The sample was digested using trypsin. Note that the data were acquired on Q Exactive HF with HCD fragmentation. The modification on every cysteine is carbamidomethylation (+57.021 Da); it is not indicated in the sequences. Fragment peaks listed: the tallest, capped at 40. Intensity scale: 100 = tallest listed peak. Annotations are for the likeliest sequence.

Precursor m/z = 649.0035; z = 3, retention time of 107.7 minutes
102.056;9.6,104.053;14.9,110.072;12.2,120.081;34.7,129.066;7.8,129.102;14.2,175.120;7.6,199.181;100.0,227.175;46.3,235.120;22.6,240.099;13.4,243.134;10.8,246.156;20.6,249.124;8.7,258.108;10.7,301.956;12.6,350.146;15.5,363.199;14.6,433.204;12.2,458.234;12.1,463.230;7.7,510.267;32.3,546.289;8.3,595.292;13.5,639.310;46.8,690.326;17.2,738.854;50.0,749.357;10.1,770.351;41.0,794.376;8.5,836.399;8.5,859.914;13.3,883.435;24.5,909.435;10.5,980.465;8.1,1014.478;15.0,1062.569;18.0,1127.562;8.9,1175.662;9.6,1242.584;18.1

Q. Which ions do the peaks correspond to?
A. {"a2": 199.181, "y12(2+)": 738.854, "y5": 639.310, "b2": 227.175, "y6": 770.351, "imm. F": 120.081, "y4": 510.267, "y7": 883.435, "PH internal": 235.120, "y10": 1242.584, "b9": 1062.569, "y11(2+)": 690.326, "PHD internal": 350.146, "y8": 1014.478, "imm. M": 104.053, "y3": 363.199, "y14(2+)": 859.914, "imm. H": 110.072, "LE internal": 243.134, "imm. E": 102.056, "b10": 1175.662, "y9": 1127.562, "FT internal": 249.124, "y13-H2O(2+)": 794.376, "PHDL internal": 463.230, "y1": 175.120}

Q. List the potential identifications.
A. LLLEPHDLMLMEFTSR
Confidence: very high

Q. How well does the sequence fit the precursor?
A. The calculated m/z equals 649.0022; accordingly, the error equals +1.9 ppm.

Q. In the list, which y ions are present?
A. y1, y3, y4, y5, y6, y7, y8, y9, y10, y11, y12 and y14.